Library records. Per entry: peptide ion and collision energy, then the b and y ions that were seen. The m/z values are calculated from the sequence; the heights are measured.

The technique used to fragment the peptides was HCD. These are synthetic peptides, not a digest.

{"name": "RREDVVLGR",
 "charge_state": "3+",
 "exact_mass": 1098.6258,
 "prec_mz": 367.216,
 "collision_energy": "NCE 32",
 "peaks": [[157.108, 6, "b2++"], [175.119, 19, "y1+"], [221.630, 8, "b3++"], [232.140, 14, "y2+"], [279.143, 100, "b4++"], [313.210, 2, "b2+"], [328.677, 11, "b5++"], [345.224, 40, "y3+"], [378.212, 11, "b6++"], [434.754, 4, "b7++"], [444.293, 25, "y4+"], [463.264, 4, "b8++"], [472.270, 8, "y8++"], [543.361, 30, "y5+"], [656.347, 1, "b5+"], [658.388, 3, "y6+"], [755.416, 1, "b6+"], [787.431, 2, "y7+"]]}

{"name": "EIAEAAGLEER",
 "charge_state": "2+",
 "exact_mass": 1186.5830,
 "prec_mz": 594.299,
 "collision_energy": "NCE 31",
 "peaks": [[175.119, 29, "y1+"], [243.134, 28, "b2+"], [304.162, 16, "y2+"], [314.171, 13, "b3+"], [337.677, 2, "y6++"], [373.196, 8, "y7++"], [433.204, 14, "y3+"], [443.214, 5, "b4+"], [514.251, 3, "b5+"], [546.288, 10, "y4+"], [585.288, 8, "b6+"], [603.310, 75, "y5+"], [674.347, 78, "y6+"], [745.384, 86, "y7+"], [874.427, 43, "y8+"], [945.464, 100, "y9+"]]}

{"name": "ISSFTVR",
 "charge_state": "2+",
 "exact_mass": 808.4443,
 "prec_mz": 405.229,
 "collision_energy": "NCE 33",
 "peaks": [[175.119, 23, "y1+"], [201.123, 12, "b2+"], [274.187, 3, "y2+"], [375.235, 10, "y3+"], [522.303, 11, "y4+"], [609.336, 59, "y5+"], [696.367, 100, "y6+"]]}

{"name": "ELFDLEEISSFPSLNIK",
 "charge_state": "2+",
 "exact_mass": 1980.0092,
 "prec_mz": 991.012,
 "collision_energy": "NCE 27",
 "peaks": [[147.113, 8, "y1+"], [243.134, 11, "b2+"], [260.197, 11, "y2+"], [374.240, 19, "y3+"], [390.202, 5, "b3+"], [505.229, 25, "b4+"], [618.313, 19, "b5+"], [671.409, 82, "y6+"], [747.356, 24, "b6+"], [818.477, 24, "y7+"], [876.399, 33, "b7+"], [905.509, 34, "y8+"], [926.491, 6, "y16++"], [989.483, 18, "b8+"], [992.541, 100, "y9+"], [1076.515, 6, "b9+"], [1105.625, 30, "y10+"], [1234.668, 36, "y11+"], [1363.710, 32, "y12+"], [1476.794, 10, "y13+"], [1591.821, 10, "y14+"]]}

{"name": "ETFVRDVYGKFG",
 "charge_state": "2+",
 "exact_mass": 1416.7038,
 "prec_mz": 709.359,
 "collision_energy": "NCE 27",
 "peaks": [[223.108, 43, "y2+"], [231.098, 10, "b2+"], [351.203, 21, "y3+"], [378.166, 7, "b3+"], [408.224, 24, "y4+"], [477.234, 2, "b4+"], [571.287, 13, "y5+"], [594.314, 8, "y10++"], [598.309, 17, "b10++"], [633.336, 6, "b5+"], [644.838, 9, "y11++"], [670.356, 6, "y6+"], [671.843, 100, "b11++"], [748.362, 16, "b6+"], [785.383, 3, "y7+"], [847.431, 33, "b7+"], [941.484, 5, "y8+"], [1010.494, 63, "b8+"], [1040.552, 5, "y9+"], [1067.516, 61, "b9+"], [1187.621, 3, "y10+"], [1195.611, 35, "b10+"]]}

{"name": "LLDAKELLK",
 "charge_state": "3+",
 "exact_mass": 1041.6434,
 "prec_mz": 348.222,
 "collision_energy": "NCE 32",
 "peaks": [[147.113, 100, "y1+"], [227.175, 15, "b2+"], [260.197, 50, "y2+"], [315.713, 12, "y5++"], [351.231, 48, "y6++"], [373.281, 27, "y3+"], [408.745, 34, "y7++"], [502.324, 52, "y4+"], [630.419, 34, "y5+"], [670.377, 48, "b6+"], [701.456, 43, "y6+"], [816.483, 46, "y7+"]]}

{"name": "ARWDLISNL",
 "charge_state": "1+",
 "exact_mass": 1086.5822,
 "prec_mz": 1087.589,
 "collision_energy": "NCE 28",
 "peaks": [[228.146, 15, "b2+"], [529.252, 100, "b4+"], [642.336, 16, "b5+"], [755.420, 16, "b6+"], [842.452, 10, "b7+"], [860.451, 8, "y7+"], [956.495, 39, "b8+"]]}

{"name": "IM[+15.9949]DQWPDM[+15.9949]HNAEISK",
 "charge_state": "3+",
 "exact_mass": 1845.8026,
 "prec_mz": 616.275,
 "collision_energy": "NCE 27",
 "peaks": [[147.113, 15, "y1+"], [234.145, 25, "y2+"], [261.127, 26, "b2+"], [347.229, 10, "y3+"], [376.154, 14, "b3+"], [399.709, 3, "y7++"], [473.227, 26, "y8++"], [476.271, 4, "y4+"], [504.212, 14, "b4+"], [530.740, 4, "y9++"], [547.309, 7, "y5+"], [579.266, 100, "y10++"], [593.736, 2, "b9++"], [650.758, 1, "b10++"], [661.352, 12, "y6+"], [672.306, 50, "y11++"], [690.292, 15, "b5+"], [736.335, 6, "y12++"], [750.798, 7, "b12++"], [787.344, 1, "b6+"], [793.849, 88, "y13++"], [798.410, 7, "y7+"], [850.856, 2, "b14++"], [867.367, 47, "y14++"], [945.446, 5, "y8+"], [1060.473, 3, "y9+"], [1157.526, 32, "y10+"], [1343.605, 3, "y11+"], [1500.588, 1, "b12+"]]}

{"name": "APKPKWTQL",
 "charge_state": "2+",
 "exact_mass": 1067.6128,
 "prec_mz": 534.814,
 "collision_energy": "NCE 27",
 "peaks": [[132.102, 7, "y1+"], [169.097, 27, "b2+"], [260.160, 11, "y2+"], [297.192, 28, "b3+"], [361.208, 8, "y3+"], [405.237, 4, "b7++"], [450.769, 37, "y7++"], [469.266, 52, "b8++"], [499.295, 46, "y8++"], [522.340, 4, "b5+"], [547.287, 5, "y4+"], [675.382, 3, "y5+"], [708.419, 9, "b6+"], [772.435, 100, "y6+"], [809.467, 17, "b7+"], [900.530, 28, "y7+"], [937.525, 5, "b8+"], [997.583, 4, "y8+"]]}

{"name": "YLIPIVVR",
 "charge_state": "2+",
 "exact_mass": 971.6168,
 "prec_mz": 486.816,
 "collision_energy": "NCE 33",
 "peaks": [[175.119, 4, "y1+"], [274.187, 1, "y2+"], [277.155, 39, "b2+"], [292.200, 18, "y5++"], [348.742, 2, "y6++"], [373.256, 6, "y3+"], [486.340, 8, "y4+"], [583.393, 100, "y5+"], [696.477, 25, "y6+"], [809.561, 3, "y7+"]]}

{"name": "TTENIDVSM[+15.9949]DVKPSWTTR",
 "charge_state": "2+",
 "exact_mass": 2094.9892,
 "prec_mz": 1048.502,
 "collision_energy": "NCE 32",
 "peaks": [[175.119, 5, "y1+"], [203.103, 9, "b2+"], [332.145, 3, "b3+"], [377.214, 9, "y3+"], [446.188, 22, "b4+"], [559.272, 17, "b5+"], [563.294, 7, "y4+"], [650.326, 4, "y5+"], [662.322, 4, "y11++"], [674.299, 17, "b6+"], [711.856, 8, "y12++"], [747.378, 100, "y6+"], [769.369, 4, "y13++"], [773.368, 10, "b7+"], [825.911, 7, "y14++"], [860.400, 4, "b8+"], [875.473, 30, "y7+"], [947.454, 5, "y16++"], [974.542, 33, "y8+"], [1089.569, 14, "y9+"], [1236.604, 5, "y10+"], [1323.636, 30, "y11+"], [1422.705, 13, "y12+"], [1537.732, 15, "y13+"]]}

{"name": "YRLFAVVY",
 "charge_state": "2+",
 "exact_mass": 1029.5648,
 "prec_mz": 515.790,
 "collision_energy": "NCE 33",
 "peaks": [[182.081, 44, "y1+"], [281.150, 14, "y2+"], [320.172, 2, "b2+"], [326.184, 1, "b5++"], [580.324, 3, "b4+"], [651.361, 36, "b5+"], [750.430, 100, "b6+"], [849.498, 35, "b7+"]]}